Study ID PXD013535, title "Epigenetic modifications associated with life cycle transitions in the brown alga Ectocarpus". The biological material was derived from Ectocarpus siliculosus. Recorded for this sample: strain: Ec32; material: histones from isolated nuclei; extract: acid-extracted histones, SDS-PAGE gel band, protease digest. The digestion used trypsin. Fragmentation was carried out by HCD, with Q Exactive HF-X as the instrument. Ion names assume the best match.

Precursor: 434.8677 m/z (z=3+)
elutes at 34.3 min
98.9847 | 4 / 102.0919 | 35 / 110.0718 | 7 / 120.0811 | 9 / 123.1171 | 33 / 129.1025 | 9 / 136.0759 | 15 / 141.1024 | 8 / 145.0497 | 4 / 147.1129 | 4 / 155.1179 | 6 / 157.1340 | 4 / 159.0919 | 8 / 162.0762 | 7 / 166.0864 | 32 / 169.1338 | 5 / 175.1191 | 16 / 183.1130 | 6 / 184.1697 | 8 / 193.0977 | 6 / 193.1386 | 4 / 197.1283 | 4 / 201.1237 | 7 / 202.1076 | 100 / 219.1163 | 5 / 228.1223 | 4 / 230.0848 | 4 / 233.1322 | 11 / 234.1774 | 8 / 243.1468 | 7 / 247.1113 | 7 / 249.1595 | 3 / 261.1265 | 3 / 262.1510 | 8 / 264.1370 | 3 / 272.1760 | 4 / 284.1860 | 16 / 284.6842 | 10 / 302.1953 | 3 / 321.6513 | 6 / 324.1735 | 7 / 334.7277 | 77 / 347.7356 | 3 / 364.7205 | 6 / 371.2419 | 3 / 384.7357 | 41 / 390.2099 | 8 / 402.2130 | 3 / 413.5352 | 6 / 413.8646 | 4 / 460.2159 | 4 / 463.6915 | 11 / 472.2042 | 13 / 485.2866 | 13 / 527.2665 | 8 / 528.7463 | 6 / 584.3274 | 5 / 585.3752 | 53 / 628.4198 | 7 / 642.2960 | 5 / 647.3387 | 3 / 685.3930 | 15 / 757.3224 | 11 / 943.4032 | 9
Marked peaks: {"y1": 175.1191, "y2": 262.1510, "y3": 390.2099, "y4": 527.2665, "y4^2+": 264.1370, "y5": 642.2960, "y5^2+": 321.6513, "y6": 757.3224, "y7": 943.4032, "y7^2+": 472.2042, "y8^2+": 528.7463, "b2": 247.1113, "y7-NH3^2+": 463.6915, "b2-CH4SO": 183.1130, "a2": 219.1163, "prec-CH4SO^3+": 413.5352, "imm(H)": 110.0718, "imm(W)": 159.0919}
Assignment: VM[Oxidation]IWDDHQSR [0.99]
PTMs: oxidation on M2; Formula: C55H83N17O18S; Cleavages seen: 8 of 9; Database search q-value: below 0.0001; Neutral mass: 1301.581 Da